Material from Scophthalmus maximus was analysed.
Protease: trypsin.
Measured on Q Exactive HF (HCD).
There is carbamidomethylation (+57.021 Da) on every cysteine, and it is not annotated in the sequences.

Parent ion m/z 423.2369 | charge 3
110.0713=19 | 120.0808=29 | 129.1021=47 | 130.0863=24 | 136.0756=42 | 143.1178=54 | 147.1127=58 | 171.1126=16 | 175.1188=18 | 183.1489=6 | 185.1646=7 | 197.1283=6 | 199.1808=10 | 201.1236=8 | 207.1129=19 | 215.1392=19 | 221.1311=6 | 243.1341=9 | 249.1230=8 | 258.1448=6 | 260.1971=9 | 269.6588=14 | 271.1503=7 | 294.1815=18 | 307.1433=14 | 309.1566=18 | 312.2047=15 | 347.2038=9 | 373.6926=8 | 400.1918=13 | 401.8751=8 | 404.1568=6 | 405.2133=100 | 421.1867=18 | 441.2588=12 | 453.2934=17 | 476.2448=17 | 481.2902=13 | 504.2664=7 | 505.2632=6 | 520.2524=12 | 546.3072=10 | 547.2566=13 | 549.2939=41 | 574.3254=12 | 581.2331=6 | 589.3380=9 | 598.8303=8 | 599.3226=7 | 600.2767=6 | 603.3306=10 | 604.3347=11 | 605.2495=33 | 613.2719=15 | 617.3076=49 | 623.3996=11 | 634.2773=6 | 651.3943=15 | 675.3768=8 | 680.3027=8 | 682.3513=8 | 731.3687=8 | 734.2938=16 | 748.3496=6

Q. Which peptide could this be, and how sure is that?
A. AVNRPIPVNCK
Estimated confidence: almost certain

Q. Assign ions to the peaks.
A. 129.1021 = y1-H2O; 130.0863 = y1-NH3; 143.1178 = a2; 147.1127 = y1; 171.1126 = b2; 221.1311 = b4++; 269.6588 = b5++; 307.1433 = y2; 309.1566 = y5++; 404.1568 = y3-NH3; 421.1867 = y3; 441.2588 = b4; 481.2902 = int(NRPI); 520.2524 = y4; 549.2939 = y9++; 598.8303 = y10++; 600.2767 = y5-NH3; 617.3076 = y5; 623.3996 = a6; 651.3943 = b6

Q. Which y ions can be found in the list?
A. y1, y2, y3, y4, y5, y9 and y10.

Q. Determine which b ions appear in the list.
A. b2, b4, b5 and b6.